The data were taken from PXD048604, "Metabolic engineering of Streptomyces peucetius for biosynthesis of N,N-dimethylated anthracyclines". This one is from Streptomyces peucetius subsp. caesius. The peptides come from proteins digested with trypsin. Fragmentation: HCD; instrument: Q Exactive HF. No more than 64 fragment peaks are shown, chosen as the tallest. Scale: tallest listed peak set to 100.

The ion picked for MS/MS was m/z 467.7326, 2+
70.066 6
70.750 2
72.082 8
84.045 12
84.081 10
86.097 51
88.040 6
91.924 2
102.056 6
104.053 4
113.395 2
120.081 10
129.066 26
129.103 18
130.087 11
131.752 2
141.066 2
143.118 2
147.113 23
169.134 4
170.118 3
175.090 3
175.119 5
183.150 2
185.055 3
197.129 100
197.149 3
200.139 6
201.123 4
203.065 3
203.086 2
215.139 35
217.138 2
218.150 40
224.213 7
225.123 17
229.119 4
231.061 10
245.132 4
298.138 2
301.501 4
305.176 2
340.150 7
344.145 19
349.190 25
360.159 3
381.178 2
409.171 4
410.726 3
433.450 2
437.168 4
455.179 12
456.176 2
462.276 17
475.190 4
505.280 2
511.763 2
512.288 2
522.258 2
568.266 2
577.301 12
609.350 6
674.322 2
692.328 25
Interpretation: EIDDLMAK
Est. probability: 99%
Lower-ranked matches: none
Formula: C39H67N9O15S; Calculated mass: 933.4477 Da; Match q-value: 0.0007; Residues the ladder does not order: E1-I2
Ions assigned:
147.113  y(1)
218.150  y(2)
349.190  y(3)
462.276  y(4)
577.301  y(5)
692.328  y(6)
129.103  y(1)-H2O
130.087  y(1)-NH3
200.139  y(2)-H2O
201.123  y(2)-NH3
674.322  y(6)-H2O
225.123  b(2)-H2O
340.150  b(3)-H2O
455.179  b(4)-H2O
568.266  b(5)-H2O
102.056  a(1)
215.139  a(2)
175.090  MA-CO internal
203.065  DD-CO internal
203.086  MA internal
217.138  LM-CO internal
229.119  ID internal
231.061  DD internal
245.132  LM internal
344.145  IDD internal
360.159  DLM internal
475.190  DDLM internal
84.045  Imm-E-H2O
84.081  Imm-K-NH3
86.097  Imm-L/I
88.040  Imm-D
104.053  Imm-M